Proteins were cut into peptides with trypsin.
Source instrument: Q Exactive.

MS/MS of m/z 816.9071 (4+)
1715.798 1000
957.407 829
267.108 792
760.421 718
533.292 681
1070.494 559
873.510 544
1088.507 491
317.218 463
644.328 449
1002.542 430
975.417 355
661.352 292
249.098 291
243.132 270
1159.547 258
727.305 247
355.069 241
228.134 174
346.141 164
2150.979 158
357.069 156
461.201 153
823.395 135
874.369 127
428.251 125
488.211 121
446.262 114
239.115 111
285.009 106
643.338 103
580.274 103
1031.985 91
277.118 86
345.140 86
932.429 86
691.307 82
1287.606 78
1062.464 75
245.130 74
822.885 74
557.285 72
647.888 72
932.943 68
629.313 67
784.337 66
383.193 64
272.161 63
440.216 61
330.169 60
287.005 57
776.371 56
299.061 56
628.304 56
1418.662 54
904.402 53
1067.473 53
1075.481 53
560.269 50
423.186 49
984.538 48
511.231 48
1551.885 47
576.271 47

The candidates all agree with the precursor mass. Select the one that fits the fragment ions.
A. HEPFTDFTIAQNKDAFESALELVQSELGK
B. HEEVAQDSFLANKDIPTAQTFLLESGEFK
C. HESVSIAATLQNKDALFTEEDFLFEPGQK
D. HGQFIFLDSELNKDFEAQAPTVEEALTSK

A = HEPFTDFTIAQNKDAFESALELVQSELGK. Matches (b and y ions) = 20 for A, 1 for B, 2 for C and 1 for D.

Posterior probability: 99%
Identified fragments: int VQ 228.134, a(2) 239.115, int LE 243.132, int PF 245.130, b(2)-H2O 249.098, b(2) 267.108, int SAL 272.161, int FE 277.118, y(3) 317.218, int QSE 345.140, y(4)-H2O 428.251, y(4) 446.262, int PFTD 461.201, b(8)^2 488.211, b(4) 511.231, y(5) 533.292, b(10)^2 580.274, y(6)-H2O 643.338, y(6)-NH3 644.328, y(6) 661.352, b(6) 727.305, y(7) 760.421, b(14)^2 822.885, y(8) 873.510, b(7) 874.369, b(8)-H2O 957.407, b(8) 975.417, y(9)-H2O 984.538, y(9) 1002.542, b(9)-H2O 1070.494, b(19)^2 1075.481, b(9) 1088.507, b(10) 1159.547, b(11) 1287.606, b(15) 1715.798